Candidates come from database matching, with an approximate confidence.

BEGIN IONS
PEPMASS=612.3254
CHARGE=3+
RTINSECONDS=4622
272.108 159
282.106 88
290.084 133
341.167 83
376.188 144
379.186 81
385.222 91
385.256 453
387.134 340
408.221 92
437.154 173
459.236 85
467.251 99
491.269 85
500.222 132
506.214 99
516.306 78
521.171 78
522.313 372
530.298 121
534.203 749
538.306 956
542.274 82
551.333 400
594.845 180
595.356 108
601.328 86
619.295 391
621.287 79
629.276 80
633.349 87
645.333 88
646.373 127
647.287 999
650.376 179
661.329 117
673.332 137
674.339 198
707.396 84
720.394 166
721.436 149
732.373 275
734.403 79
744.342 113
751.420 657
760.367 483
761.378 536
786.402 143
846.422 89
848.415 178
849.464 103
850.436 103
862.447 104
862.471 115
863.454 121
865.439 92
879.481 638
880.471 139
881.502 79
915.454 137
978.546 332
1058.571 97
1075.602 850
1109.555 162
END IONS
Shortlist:
- PC[Propionamide]DFLIPVQTQHPIR 0.99
Modified residues: propionamide on C2; Calculated monoisotopic mass: 1833.9560 Da; Bonds covered: 11 of 14; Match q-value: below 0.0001; Protein's organism: Homo sapiens; Neutral mass: 1833.954 Da; Termini: one end was not made by the enzyme; Order not fixed by the main ion series: P1-C2, P13-R15
Annotated peaks:
272.11 b2
290.08 internal-C[Propionamide]D
376.19 internal-DFL
385.26 y3
387.13 b3
522.31 y4
534.20 b4
538.31 y9++
594.85 y10++
619.30 a5
629.28 b5-H2O
633.35 y5-NH3
647.29 b5
650.38 y5
732.37 a6
734.40 y6-NH3
751.42 y6
760.37 b6
862.45 y7-NH3
879.48 y7
978.55 y8
1058.57 y9-NH3
1075.60 y9

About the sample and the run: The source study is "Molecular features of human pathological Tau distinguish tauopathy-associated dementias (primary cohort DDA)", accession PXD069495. Taxonomy: Homo sapiens. Recorded for this sample: material: cerebral cortex; clinical group: chronic traumatic encephalopathy; extract: sarkosyl-insoluble fraction. Digestion enzyme: trypsin. MS instrument: timsTOF Pro.